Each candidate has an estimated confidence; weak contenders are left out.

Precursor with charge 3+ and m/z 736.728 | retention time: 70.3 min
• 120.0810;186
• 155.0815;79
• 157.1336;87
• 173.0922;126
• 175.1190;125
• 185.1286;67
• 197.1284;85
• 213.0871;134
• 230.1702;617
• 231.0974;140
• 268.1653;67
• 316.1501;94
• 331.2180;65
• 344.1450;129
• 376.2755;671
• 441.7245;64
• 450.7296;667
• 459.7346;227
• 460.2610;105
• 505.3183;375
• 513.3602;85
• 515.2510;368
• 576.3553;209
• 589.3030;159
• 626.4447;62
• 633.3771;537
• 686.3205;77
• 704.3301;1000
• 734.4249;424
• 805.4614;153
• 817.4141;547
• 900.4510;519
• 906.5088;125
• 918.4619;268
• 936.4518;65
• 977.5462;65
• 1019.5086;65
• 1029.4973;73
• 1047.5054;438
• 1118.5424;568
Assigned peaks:
376.2755: y1
505.3183: y2
576.3553: y3
633.3771: y4
734.4249: y5
805.4614: y6
906.5088: y7
977.5462: y8
331.2180: b1
460.2610: b2
589.3030: b3
704.3301: b4
817.4141: b5
918.4619: b6
1047.5054: b7
1118.5424: b8
686.3205: b4-H2O
900.4510: b6-H2O
1029.4973: b7-H2O
1019.5086: a7
155.0815: int(AT-H2O)
157.1336: int(AI-CO)
173.0922: int(AT)
185.1286: int(AI)
213.0871: int(TE-H2O)
231.0974: int(TE)
230.1702: tag ion
Rank 1: (tmt)-TEEDLTEAIATATGAEK(tmt)
Certainty: confident, 99%
PTMs: a TMT 6/10/11-plex tag on the N-terminus and a TMT 6/10/11-plex tag on K17; Chemical formula: C88[13C]8H160N20[15N]2O36; Share of listed intensity explained: 78%; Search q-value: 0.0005; Precursor neutral mass: 2207.162 Da; Order not shown by the fragments: none

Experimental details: The origin of the sample is Lathyrus oleraceus subsp. oleraceus. Sample details: material: seed protein isolate. The proteins were cleaved with trypsin. The spectra come from Q Exactive, and fragmentation was by HCD.